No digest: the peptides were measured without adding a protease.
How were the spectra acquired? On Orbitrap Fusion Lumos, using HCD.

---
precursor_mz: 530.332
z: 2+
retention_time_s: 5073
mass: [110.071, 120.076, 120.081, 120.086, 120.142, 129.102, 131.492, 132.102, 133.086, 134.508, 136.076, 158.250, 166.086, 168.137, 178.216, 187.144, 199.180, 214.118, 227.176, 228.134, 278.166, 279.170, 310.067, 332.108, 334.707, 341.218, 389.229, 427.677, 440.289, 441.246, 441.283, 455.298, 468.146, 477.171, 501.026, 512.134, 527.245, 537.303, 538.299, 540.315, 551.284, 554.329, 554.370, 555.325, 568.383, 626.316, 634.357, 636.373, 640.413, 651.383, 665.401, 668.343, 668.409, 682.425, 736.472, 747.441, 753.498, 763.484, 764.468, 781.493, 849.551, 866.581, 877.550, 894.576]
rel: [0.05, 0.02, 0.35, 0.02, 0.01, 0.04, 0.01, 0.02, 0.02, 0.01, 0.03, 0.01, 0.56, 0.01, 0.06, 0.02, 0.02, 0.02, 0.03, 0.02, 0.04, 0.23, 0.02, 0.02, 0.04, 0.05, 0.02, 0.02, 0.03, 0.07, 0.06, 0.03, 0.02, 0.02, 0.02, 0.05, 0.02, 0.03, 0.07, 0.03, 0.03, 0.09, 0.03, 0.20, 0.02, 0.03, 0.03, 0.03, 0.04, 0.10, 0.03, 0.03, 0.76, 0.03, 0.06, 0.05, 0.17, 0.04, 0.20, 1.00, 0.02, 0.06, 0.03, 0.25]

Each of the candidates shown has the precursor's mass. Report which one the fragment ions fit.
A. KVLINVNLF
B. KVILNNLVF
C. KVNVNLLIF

Chosen: C (KVNVNLLIF).

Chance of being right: 99%
Interpreted peaks: y1+ = 166.086, y2+ = 279.170, b4+ = 441.283, b5+ = 555.325, b5++ = 278.166, b6+ = 668.409, b6++ = 334.707, b7+ = 781.493, b8+ = 894.576, b5-NH3+ = 538.299, b6-NH3+ = 651.383, b7-H2O+ = 763.484, b7-NH3+ = 764.468, b8-NH3+ = 877.550, a6+ = 640.413, a7+ = 753.498, a8+ = 866.581, LL-CO internal = 199.180, VN internal = 214.118, LL internal = 227.176, NL internal = 228.134, NLL internal = 341.218, VNLL internal = 440.289, NVNL internal = 441.246, immonium F = 120.081